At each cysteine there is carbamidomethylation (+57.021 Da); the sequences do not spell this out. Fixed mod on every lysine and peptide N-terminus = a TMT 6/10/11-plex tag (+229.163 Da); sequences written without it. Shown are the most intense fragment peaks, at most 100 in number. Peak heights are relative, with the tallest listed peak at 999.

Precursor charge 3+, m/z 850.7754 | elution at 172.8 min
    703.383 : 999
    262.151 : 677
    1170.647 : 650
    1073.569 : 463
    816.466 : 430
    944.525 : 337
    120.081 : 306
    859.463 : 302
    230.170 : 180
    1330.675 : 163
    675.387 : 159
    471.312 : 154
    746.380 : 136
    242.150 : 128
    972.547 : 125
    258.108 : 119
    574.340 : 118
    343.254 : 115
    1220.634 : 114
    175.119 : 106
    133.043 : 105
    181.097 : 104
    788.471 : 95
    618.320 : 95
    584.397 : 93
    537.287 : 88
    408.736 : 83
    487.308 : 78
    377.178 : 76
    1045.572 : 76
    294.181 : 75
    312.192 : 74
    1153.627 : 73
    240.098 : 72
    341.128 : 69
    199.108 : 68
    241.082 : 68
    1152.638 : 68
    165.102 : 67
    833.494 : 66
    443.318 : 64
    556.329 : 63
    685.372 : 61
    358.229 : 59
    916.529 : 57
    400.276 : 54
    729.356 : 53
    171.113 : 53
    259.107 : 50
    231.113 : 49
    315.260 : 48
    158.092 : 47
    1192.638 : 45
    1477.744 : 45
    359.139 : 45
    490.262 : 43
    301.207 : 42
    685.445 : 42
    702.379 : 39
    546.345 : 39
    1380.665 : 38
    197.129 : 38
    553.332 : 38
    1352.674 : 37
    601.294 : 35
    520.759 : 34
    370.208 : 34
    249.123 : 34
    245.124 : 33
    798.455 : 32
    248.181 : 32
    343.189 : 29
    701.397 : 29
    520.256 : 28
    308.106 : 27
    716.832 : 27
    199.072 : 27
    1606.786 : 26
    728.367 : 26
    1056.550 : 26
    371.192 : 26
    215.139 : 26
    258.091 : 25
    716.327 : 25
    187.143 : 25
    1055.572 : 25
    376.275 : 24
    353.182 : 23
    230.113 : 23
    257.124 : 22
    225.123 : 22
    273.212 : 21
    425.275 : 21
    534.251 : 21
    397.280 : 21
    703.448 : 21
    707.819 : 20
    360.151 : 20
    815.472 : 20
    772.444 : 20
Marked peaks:
- 703.383: b5
- 262.151: y2
- 1170.647: y10
- 1073.569: b8
- 816.466: b6
- 944.525: b7
- 120.081: imm(F)
- 859.463: y7
- 230.170: intact tag
- 1330.675: y11
- 675.387: a5
- 746.380: y6
- 242.150: LQ internal
- 972.547: y8
- 258.108: QE internal
- 574.340: b4
- 343.254: b1
- 1220.634: b9
- 175.119: y1
- 133.043: imm(C(cam))
- 181.097: PT-H2O internal
- 788.471: a6
- 618.320: y5
- 487.308: b3
- 377.178: y3
- 1045.572: a8
- 294.181: PTI-H2O internal
- 312.192: PTI internal
- 1153.627: y10-NH3
- 240.098: QE-H2O internal
- 341.128: CPT-H2O internal
- 199.108: PT internal
- 1152.638: y10-H2O
- 556.329: b4-H2O
- 685.372: b5-H2O
- 916.529: a7
- 400.276: b2
- 729.356: y6-NH3
- 171.113: PT-CO internal
- 315.260: a1
- 158.092: y1-NH3
- 1192.638: a9
- 359.139: CPT internal
- 490.262: y4
- 546.345: a4
- 1380.665: b10
- 197.129: TI-H2O internal
- 553.332: PTILQ internal
- 1352.674: a10
- 601.294: y5-NH3
- 370.208: LQQ internal
- 245.124: y2-NH3
- 798.455: b6-H2O
- 308.106: FC internal
- 1606.786: y13
- 728.367: y6-H2O
- 1056.550: b8-NH3
- 371.192: ELQ internal
- 215.139: TI internal
- 258.091: CP internal
- 187.143: TI-CO internal
- 353.182: ELQ-H2O internal
- 230.113: QE-CO internal
- 257.124: QQ internal
- 425.275: PTIL internal
- 360.151: y3-NH3
Candidate sequences:
  IGSSELQEFCPTILQQLDSR [confident, 99%]
Modified residues: only the fixed ones | Formula: C107[13C]4H181N28[15N]O37S | Monoisotopic mass: 2549.2998 Da | Bonds covered: 18 of 19 | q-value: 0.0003 | Organism: Homo sapiens | Measured neutral mass: 2549.304 Da | Residues whose order the peaks leave open: P11-T12

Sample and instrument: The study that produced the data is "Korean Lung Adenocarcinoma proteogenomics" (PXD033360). Sample origin: Homo sapiens. Protein cleavage by trypsin. The instrument in this experiment was Q Exactive; ions were fragmented by HCD.